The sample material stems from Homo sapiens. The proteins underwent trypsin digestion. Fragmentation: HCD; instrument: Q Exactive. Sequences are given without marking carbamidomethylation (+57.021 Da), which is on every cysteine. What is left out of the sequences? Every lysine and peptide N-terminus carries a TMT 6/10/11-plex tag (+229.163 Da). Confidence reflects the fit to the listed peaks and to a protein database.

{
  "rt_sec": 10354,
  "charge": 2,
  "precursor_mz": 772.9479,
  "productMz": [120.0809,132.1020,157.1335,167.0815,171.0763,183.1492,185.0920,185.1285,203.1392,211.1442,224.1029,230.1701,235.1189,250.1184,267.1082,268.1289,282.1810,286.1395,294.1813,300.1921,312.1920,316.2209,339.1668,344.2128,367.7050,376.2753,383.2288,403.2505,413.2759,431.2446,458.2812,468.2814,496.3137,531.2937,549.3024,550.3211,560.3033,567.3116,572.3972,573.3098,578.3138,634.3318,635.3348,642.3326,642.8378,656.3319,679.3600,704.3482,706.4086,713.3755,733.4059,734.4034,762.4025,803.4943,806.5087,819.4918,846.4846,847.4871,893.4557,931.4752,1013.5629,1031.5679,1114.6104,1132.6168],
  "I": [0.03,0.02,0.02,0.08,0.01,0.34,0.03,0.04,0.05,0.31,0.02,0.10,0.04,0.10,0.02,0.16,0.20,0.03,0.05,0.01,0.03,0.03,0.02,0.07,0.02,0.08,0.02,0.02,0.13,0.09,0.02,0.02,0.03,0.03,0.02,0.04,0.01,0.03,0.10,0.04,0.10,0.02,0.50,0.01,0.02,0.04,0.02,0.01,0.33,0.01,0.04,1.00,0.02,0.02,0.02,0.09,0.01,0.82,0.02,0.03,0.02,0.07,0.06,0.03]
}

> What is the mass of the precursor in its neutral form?
It is 1543.881 Da, since (m/z − 1.00728) × 2 gives that value.

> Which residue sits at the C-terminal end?
It is leucine or isoleucine (L/I).

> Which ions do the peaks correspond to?
120.0809: imm F; 132.1020: y1; 167.0815: int PS-H2O; 183.1492: int IP-CO; 185.0920: int PS; 185.1285: y2-H2O; 203.1392: y2; 211.1442: int IP; 230.1701: whole tag; 268.1289: int PST-H2O; 282.1810: int PLA; 286.1395: int PST; 294.1813: int TPL-H2O; 312.1920: int TPL; 316.2209: y3; 344.2128: b1; 383.2288: int TPLA; 403.2505: a2; 413.2759: y4; 431.2446: b2; 496.3137: y5-H2O; 550.3211: a3; 560.3033: b3-H2O; 567.3116: int PSTPLA; 578.3138: b3; 635.3348: b4; 706.4086: a5; 734.4034: b5; 819.4918: a6; 847.4871: b6; 1013.5629: b8-H2O; 1031.5679: b8; 1114.6104: b9-H2O; 1132.6168: b9

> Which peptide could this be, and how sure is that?
1. NSFGVIPSTPLAI (confidence 99%)

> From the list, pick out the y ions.
y1, y2, y3 and y4.

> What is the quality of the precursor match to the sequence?
By calculation the m/z is 772.9479, which means an error of 0.0 ppm.

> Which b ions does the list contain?
b1, b2, b3, b4, b5, b6, b8 and b9.